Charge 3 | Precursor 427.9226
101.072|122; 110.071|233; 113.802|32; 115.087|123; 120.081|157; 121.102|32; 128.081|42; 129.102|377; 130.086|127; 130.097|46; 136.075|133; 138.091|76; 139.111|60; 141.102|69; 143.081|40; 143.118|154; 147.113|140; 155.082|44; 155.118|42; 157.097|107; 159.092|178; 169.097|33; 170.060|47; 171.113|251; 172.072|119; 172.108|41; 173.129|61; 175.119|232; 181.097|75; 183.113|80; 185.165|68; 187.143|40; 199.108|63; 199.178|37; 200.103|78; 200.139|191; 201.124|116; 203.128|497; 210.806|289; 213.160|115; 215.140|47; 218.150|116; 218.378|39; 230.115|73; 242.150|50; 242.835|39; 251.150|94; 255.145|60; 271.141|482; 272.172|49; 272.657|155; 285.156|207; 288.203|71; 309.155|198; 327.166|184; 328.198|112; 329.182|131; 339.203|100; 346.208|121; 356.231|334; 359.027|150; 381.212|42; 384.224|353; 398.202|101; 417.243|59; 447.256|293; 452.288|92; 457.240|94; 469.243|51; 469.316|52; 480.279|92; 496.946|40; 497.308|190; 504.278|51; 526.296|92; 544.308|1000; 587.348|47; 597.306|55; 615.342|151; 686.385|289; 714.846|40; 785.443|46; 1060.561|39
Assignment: VGNIIVAAPTQAK
P(correct): 0.99
Other contenders: none
PTMs: none | Formula: C57H100N16O17 | Theoretical neutral mass: 1280.7452 Da | Precursor error: +0.6 ppm | Explained intensity: 68% | Bond coverage: 11 of 12 | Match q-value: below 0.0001
Interpreted peaks: y5 at 544.308 | b3 at 271.141 | a2 at 129.102 | b4 at 384.224 | a4 at 356.231 | y4 at 447.256 | y7 at 686.385 | int VA at 171.113 | int GNI at 285.156 | int PTQ-H2O at 309.155 | y2-H2O at 200.139 | b5 at 497.308 | int PTQ at 327.166 | y5(2+) at 272.657 | int VA-CO at 143.118 | y6 at 615.342 | y1 at 147.113 | y3-NH3 at 329.182 | y1-NH3 at 130.086 | int AA-CO at 115.087 | immonium Q at 101.072 | y3 at 346.208 | int GN at 172.072 | y2 at 218.150 | y2-NH3 at 201.124 | int IV at 213.160 | y3-H2O at 328.198 | b2 at 157.097 | int APTQ at 398.202 | int VAAP at 339.203 | b5-NH3 at 480.279 | y5-H2O at 526.296 | int QA at 200.103 | int PT-H2O at 181.097 | int TQ at 230.115 | int AP-CO at 141.102 | int IV-CO at 185.165 | int PT at 199.108 | a5 at 469.316 | int VAA at 242.150 | y8 at 785.443 | int QA-CO at 172.108 | int AA at 143.081 | int AP at 169.097

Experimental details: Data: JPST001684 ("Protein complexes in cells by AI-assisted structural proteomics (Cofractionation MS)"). The specimen is from Bacillus subtilis subsp. subtilis str. 168. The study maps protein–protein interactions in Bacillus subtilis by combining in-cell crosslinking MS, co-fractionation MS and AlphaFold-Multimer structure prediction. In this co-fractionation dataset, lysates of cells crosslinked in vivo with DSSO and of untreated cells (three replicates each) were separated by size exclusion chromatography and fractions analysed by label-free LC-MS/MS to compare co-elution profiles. Sample conditions: strain: 168. The proteins were cleaved with trypsin. The instrument was Q Exactive.